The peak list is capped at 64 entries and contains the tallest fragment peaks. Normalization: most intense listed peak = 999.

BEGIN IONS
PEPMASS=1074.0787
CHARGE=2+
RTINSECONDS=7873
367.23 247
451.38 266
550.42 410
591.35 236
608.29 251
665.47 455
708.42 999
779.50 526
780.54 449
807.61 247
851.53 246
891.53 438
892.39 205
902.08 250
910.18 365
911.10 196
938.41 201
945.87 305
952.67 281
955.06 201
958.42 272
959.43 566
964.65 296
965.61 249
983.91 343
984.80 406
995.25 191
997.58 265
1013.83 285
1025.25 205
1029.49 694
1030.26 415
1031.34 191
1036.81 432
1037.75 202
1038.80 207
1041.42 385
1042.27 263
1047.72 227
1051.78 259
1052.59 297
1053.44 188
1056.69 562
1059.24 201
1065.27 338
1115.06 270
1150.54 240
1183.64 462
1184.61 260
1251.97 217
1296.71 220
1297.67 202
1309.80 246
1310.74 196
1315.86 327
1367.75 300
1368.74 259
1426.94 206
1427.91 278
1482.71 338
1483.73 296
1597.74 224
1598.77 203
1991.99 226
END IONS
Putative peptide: (tmtpro)-TSDIFEADIAN(deam)DVK(tmtpro)
Est. probability: 98%
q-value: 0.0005 | Source protein: Unconventional prefoldin RPB5 interactor 1 (URI1, O94763) | Protein positions: 187-200 | Precursor neutral mass: 2146.143 Da
Matched peaks: 451.38 -> y1, 550.42 -> y2, 591.35 -> b3-NH3, 608.29 -> b3, 665.47 -> y3, 780.54 -> y4, 851.53 -> y5, 964.65 -> y6, 997.58 -> b6, 1065.27 -> precursor-H2O(2+), 1150.54 -> y8, 1183.64 -> b8, 1184.61 -> b8 isotope, 1296.71 -> b9, 1297.67 -> b9 isotope, 1367.75 -> b10, 1368.74 -> b10 isotope, 1426.94 -> y10, 1482.71 -> b11, 1483.73 -> b11 isotope, 1597.74 -> b12, 1598.77 -> b12 isotope

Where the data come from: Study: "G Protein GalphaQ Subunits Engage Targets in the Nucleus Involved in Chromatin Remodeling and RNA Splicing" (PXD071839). Taxon: Homo sapiens. The sample: strain: HEK293A; material: cells; extract: streptavidin pulldown of biotinylated proteins; multiplexed conditions: Galphaq(Q209L)-TurboID, Galphaq(wild type)-TurboID, TurboID-CaaX control. Digestion enzyme: trypsin. Tandem mass spectra were obtained on Orbitrap Fusion by means of CID fragmentation. Fragment m/z values are accurate only to about 0.5.